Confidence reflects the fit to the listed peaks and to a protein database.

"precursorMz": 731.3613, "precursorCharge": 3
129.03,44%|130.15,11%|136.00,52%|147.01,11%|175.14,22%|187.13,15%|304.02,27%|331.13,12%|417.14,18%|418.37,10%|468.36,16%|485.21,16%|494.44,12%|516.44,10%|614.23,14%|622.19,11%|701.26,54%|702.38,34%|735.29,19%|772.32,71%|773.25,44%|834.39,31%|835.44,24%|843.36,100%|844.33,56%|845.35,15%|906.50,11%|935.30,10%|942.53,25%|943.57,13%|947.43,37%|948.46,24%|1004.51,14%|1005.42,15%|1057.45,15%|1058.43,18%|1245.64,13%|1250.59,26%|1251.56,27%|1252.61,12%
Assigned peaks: 843.36: y7+, 772.32: y6+, 844.33: y7+ isotope, 701.26: y5+, 136.00: immonium Y, 773.25: y6+ isotope, 129.03: b2+, 947.43: b9+, 834.39: b8+, 1250.59: b12+, 942.53: y8+ or y17-NH3++, 948.46: b9+ isotope, 175.14: y1+, 735.29: b7+, 485.21: y3+, 1057.45: y9+, 614.23: y4+, 1004.51: b10+, 1245.64: y11+, 622.19: b6+
Candidates, best first:
  AGYSDKIVIGMDVAASEFYR	0.99
Modifications: none; Chemical formula: C98H150N24O31S; Calculated mass: 2191.0620 Da; Cleavages seen: 14 of 19; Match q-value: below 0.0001; Organism: Xenopus laevis

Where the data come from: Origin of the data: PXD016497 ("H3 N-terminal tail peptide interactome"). Source species: Xenopus laevis. Sample conditions: material: egg extract; extract: biotinylated H3.3 N-terminal tail peptide pull-down, streptavidin beads. Digestion was done with trypsin. Instrument: Orbitrap Fusion; fragmentation: HCD. Low-resolution MS/MS; allow 0.5 m/z on fragment masses.